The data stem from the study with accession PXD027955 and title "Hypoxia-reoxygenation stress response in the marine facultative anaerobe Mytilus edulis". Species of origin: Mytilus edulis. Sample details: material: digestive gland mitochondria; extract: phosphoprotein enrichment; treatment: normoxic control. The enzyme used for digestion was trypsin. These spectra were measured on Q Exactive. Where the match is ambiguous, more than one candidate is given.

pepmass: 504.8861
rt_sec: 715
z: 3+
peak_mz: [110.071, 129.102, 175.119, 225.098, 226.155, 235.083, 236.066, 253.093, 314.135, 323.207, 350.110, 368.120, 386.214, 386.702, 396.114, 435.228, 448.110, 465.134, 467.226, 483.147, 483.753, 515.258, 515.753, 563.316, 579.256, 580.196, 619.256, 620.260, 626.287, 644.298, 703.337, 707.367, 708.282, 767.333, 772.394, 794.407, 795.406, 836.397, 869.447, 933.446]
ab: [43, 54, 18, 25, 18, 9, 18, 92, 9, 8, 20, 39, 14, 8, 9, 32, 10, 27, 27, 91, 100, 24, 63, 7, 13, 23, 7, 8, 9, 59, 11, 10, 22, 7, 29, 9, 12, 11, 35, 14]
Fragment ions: y1 +R 175.119 | y4 +EQM(ox) 579.256 | y6 +KE 836.397 | y7 +P 933.446 | y7++ 467.226 | y8++ +P 515.753 | b2 +DH 253.093 | b3 +D 368.120 | b4 +D 483.147 | b5 +P 580.196 | y3-CH4SO 386.214 | y4-CH4SO 515.258 | y5-CH4SO 644.298 | y6-CH4SO 772.394 | y7-CH4SO 869.447 | y7-CH4SO++ 435.228 | y8-CH4SO++ 483.753 | b2-H2O 235.083 | b3-H2O 350.110 | b4-H2O 465.134 | a2 225.098 | int PK 226.155 | int PPK 323.207 | immonium H 110.071
Rank 1: DHDDPPKEEQM(ox)R (prob. 99%)
Modified residues: oxidation on M11 | Calculated monoisotopic mass: 1511.6311 Da | Error: +3.6 ppm | Protein match: SLC17A5 (MEDL_4933, A0A8S3Q2N4) | Residues: 174-185 | Protein's organism: Mytilus edulis | Observed mass: 1511.636 Da | Residues the ladder does not order: D1-H2, K7-E8, E9-M11